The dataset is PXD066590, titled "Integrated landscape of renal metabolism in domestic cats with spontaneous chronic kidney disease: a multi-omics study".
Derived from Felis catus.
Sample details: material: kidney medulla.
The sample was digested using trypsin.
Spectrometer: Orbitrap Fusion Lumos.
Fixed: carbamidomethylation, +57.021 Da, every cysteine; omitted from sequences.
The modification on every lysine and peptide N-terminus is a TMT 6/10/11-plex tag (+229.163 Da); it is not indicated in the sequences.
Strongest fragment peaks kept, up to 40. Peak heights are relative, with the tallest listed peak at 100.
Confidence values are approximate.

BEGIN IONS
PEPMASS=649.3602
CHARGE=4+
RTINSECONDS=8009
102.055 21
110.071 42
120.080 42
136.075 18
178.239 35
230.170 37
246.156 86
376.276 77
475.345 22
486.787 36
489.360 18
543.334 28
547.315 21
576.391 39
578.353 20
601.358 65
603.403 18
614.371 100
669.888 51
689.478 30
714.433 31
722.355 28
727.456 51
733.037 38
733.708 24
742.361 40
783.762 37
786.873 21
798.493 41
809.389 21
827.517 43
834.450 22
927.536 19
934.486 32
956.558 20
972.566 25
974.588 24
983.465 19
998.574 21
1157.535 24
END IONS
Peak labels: y2 +AR (246.156), y9 2+ (601.358), y10 2+ +H (669.888), y13 2+ +AEE (834.450), y15 2+ +AE (934.486), b3 +LEA (543.334), b4 +A (614.371), b5 +I (727.456), b6 +A (798.493), b7 +E (927.536), b8 +A (998.574), b18 3+ (783.762), imm E (102.055), imm H (110.071), whole tag (230.170)
First choice: LEAAIAEAEEHGELALKDAR [probable]
PTMs: only the fixed ones
Chemical formula: C107[13C]8H190N28[15N]2O37
Precursor error: -0.0 ppm
Explained intensity: 47%
Bond coverage: 9 of 19
Precursor neutral mass: 2593.412 Da
Order taken from the database: L1-A3, G12-D18, A19-R20